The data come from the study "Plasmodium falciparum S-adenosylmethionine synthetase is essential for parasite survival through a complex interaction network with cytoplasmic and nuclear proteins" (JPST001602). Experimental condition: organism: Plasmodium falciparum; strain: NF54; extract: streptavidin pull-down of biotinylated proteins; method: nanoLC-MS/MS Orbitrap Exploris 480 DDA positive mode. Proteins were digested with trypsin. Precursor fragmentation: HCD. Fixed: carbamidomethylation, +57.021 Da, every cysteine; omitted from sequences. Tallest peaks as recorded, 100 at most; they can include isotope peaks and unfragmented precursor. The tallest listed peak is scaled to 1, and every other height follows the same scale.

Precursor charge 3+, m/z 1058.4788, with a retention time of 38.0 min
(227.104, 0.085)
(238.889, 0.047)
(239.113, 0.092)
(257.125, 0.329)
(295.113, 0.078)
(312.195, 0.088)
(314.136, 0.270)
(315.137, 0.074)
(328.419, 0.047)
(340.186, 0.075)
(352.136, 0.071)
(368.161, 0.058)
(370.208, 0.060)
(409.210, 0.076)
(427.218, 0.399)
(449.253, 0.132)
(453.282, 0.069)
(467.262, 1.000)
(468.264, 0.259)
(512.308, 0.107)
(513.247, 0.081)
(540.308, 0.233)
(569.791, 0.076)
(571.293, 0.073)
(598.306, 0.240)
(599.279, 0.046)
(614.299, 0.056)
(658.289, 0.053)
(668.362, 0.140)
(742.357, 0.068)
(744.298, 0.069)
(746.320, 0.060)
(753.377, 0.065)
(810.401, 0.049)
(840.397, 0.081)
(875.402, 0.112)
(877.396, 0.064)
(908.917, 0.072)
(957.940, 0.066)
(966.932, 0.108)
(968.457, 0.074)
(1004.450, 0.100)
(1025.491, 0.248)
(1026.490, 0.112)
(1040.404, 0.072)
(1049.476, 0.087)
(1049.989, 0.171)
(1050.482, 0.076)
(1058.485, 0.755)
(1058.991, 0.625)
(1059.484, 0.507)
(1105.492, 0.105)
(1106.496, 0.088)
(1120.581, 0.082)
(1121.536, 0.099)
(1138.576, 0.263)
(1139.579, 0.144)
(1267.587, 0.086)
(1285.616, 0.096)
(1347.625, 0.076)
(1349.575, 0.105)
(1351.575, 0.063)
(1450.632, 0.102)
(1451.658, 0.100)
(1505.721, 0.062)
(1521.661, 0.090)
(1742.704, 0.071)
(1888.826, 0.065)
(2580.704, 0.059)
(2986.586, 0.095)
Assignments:
y2: 257.125
y3: 370.208
y4: 467.262
y5: 598.306
y7: 875.402
y8: 1004.450
y9: 1105.492
y11: 1349.575
y12: 1450.632
y13: 1521.661
y16: 1888.826
b3: 314.136
b4: 427.218
b5: 540.308
b7: 668.362
b9: 840.397
b10: 968.457
b11: 1025.491
b12: 1138.576
b13: 1285.616
y2-18: 239.113
y4-18: 449.253
b4-18: 409.210
b12-18: 1120.581
b12-17: 1121.536
b13-18: 1267.587
a5: 512.308
internal PE: 227.104
internal M(ox)F: 295.113
internal PLT: 312.195
internal PEL: 340.186
internal FGY: 368.161
b3 iso1: 315.137
y4 iso1: 468.264
b11 iso1: 1026.490
y9 iso1: 1106.496
b12 iso1: 1139.579
Proposed sequence: SPELIGAGDQGIM(ox)FGYATDETENYMPLTH
How sure: firm
Modifications: oxidation on M13
Molecular formula: C138H205N33O49S2
Calculated monoisotopic mass: 3172.4005 Da
Error: +4.4 ppm
Matched intensity: 59%
Backbone bonds with an ion: 19 of 28
Residues the ladder does not order: S1-E3, G6-A7, G8-D9, F14-Y16, D19-E20, N23-Y24, T28-H29